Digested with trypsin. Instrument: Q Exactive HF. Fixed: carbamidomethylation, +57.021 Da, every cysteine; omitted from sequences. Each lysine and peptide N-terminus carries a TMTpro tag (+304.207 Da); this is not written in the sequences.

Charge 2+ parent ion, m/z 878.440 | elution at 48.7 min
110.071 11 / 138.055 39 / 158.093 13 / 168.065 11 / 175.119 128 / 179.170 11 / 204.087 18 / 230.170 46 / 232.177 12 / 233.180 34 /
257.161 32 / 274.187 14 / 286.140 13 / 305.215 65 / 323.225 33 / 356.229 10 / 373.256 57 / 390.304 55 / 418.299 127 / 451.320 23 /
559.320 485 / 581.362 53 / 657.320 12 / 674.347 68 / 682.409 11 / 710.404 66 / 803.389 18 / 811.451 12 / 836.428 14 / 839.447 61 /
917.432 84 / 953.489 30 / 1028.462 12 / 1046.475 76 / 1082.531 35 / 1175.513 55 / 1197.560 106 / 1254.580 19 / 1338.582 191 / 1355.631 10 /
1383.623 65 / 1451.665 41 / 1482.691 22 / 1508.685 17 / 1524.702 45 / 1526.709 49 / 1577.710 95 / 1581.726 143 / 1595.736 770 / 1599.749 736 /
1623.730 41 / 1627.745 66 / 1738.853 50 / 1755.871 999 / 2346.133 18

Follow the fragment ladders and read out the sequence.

A precursor at m/z 878.440 with charge 2+ means a neutral mass of 1754.865 Da.

Take water plus a proton (19.018) as the start and read the y series from the C-terminus:
y1 175.119: +156.101 = R
y2 274.187: +99.068 = V
y3 373.256: +99.069 = V
y? 559.320: +186.064 = maybe W, or A + D, or E + G; order not shown
y? 674.347: +115.027 = D
y? 803.389: +129.042 = E
y? 917.432: +114.043 = N
y? 1046.475: +129.043 = E
y? 1175.513: +129.038 = E
y? 1338.582: +163.069 = Y
MH+ - last y ion: 417.29 = L/I with the terminal +304.21

Series: b; read from: N-terminus; start: a proton (1.007):
b1 418.299: +417.292 = L/I with the terminal +304.21
b2 581.362: +163.063 = Y
b3 710.404: +129.042 = E
b4 839.447: +129.043 = E
b5 953.489: +114.042 = N
b6 1082.531: +129.042 = E
b7 1197.560: +115.029 = D
b8 1254.580: +57.020 = G
b9 1383.623: +129.043 = E
b10 1482.691: +99.068 = V
Gap between the last b ion and the whole peptide (MH+, less water): 255.17 = maybe R + V; order not shown

The peptide that matches is LYEENEDGEVVR, with a calculated mass of 1754.865 Da. Caveat: nothing in these steps tells L from I.

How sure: firm, 99%
Annotation: 175.119 (y1), 274.187 (y2), 373.256 (y3), 559.320 (y5), 674.347 (y6), 803.389 (y7), 917.432 (y8), 1046.475 (y9), 1175.513 (y10), 1338.582 (y11), 418.299 (b1), 581.362 (b2), 710.404 (b3), 839.447 (b4), 953.489 (b5), 1082.531 (b6), 1197.560 (b7), 1254.580 (b8), 1383.623 (b9), 1482.691 (b10), 158.093 (y1-NH3), 257.161 (y2-NH3), 356.229 (y3-NH3), 657.320 (y6-NH3), 1028.462 (y9-H2O), 390.304 (a1), 682.409 (a3), 811.451 (a4), 1355.631 (a9), 1755.871 (parent), 286.140 (internal GEV), 305.215 (cleaved tag)